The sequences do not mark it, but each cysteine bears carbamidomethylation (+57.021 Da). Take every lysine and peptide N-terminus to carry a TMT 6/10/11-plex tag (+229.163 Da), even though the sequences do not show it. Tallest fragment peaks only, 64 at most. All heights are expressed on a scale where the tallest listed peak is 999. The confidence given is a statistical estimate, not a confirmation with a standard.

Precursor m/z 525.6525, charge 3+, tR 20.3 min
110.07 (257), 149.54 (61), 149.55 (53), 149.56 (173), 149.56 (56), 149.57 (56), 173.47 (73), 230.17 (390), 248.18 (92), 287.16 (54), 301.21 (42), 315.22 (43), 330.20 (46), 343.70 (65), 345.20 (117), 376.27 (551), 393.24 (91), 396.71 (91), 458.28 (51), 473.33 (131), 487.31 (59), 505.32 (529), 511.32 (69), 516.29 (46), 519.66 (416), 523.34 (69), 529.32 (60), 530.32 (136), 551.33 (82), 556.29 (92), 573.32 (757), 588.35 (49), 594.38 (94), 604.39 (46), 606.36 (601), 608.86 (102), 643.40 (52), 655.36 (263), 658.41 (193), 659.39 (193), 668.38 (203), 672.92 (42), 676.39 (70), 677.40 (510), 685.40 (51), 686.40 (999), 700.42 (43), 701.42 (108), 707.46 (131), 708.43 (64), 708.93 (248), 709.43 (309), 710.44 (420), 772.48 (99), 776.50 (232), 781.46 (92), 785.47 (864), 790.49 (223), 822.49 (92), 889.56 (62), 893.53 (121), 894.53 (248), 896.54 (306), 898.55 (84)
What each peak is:
y1: 376.27
y2: 505.32
y3: 606.36
y4: 677.40
y5: 790.49
y6: 889.56
b1: 301.21
b3: 516.29
b4: 573.32
b5: 686.40
b6: 785.47
b7: 898.55
y2-18: 487.31
y3-18: 588.35
y4-18: 659.39
y4-18^2: 330.20
y5-18: 772.48
b4-17: 556.29
a5: 658.41
precursor-18^3: 519.66
whole tag: 230.17
Peptide matches:
1. ATNGIVLATEK, 0.99
PTMs: only the fixed ones
Chemical formula: C64[13C]8H125N15[15N]2O21
Matched intensity: 57%
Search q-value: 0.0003
Protein: Proteasome subunit alpha type (CTHT_0013890, G0S1K1)
Location: 39-49
Organism: Chaetomium thermophilum

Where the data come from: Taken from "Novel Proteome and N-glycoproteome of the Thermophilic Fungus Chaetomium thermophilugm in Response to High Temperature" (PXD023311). In terms of species, the sample is from Thermochaetoides thermophila. Conditions of this sample: strain: CGMCC 3.17990; material: mycelium; medium: CCM medium; time: 3 days growth; temperature: 30, 50 and 55 °C mixed in one TMT set; fraction: 7. Digest: trypsin. Fragmentation: HCD; instrument: Q Exactive Plus.